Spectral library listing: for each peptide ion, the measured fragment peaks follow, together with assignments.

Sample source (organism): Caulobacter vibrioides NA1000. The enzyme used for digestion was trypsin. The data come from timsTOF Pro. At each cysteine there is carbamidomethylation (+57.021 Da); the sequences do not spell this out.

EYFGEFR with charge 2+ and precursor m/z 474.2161
203.0884 5 / 220.0930 5 / 221.1020 3 / 246.9289 2 / 247.1131 2 / 255.1453 4 /
265.1178 29 <a2+> / 275.1033 2 <b2-H2O+> / 282.1844 4 / 283.1413 6 / 288.1259 2 / 293.1090 3 <b2+> /
305.1607 8 <y2-NH3+> / 322.1839 27 <y2+> / 331.9136 3 / 334.1445 2 / 352.8372 2 / 369.8324 5 /
372.1577 2 / 375.1758 3 / 401.0238 3 / 402.2041 2 / 414.8588 4 / 414.9427 3 /
415.8463 2 / 445.2188 3 / 451.2292 17 <y3+> / 467.7219 4 / 479.1918 4 <b4-H2O+> / 490.2325 2 <y4-H2O+> /
491.2217 2 <y4-NH3+> / 508.2517 82 <y4+> / 559.2749 2 / 609.3527 2 / 620.2836 2 / 621.2681 6 /
655.3192 100 <y5+> / 687.4275 2 / 818.3721 9 <y6+> / 818.6491 3
Certainty: near certain